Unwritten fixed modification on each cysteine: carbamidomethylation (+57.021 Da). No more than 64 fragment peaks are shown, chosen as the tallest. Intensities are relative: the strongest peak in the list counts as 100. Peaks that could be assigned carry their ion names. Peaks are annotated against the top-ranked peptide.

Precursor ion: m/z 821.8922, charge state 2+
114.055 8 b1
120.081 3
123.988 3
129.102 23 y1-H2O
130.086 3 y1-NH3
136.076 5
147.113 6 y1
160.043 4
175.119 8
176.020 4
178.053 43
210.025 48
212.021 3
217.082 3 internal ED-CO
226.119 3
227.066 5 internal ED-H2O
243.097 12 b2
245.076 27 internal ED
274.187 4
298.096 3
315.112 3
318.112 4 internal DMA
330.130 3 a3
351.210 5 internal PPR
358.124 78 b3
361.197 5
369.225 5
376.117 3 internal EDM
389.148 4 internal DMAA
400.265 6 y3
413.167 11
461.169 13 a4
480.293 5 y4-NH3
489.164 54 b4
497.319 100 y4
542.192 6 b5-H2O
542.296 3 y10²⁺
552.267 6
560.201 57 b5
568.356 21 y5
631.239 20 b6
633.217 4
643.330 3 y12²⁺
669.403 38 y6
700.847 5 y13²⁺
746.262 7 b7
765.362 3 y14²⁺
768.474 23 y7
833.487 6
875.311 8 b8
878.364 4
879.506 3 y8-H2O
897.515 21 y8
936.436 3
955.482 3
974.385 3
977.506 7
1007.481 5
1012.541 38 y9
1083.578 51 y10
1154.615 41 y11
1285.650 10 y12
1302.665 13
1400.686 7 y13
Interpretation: [+42.0106]-AEDMAADEVTAPPRK
Chance of being right: 0.99
Mods: acetylation on the N-terminus | Chemical formula: C68H111N19O26S | Calculated monoisotopic mass: 1641.7668 Da | Precursor error: +1.8 ppm | Bonds covered: 13 of 14 | Organism: Arabidopsis thaliana | Measured neutral mass: 1641.770 Da | Order not fixed by the main ion series: P13-R14

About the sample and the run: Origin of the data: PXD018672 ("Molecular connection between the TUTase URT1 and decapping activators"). The sample material stems from Arabidopsis thaliana.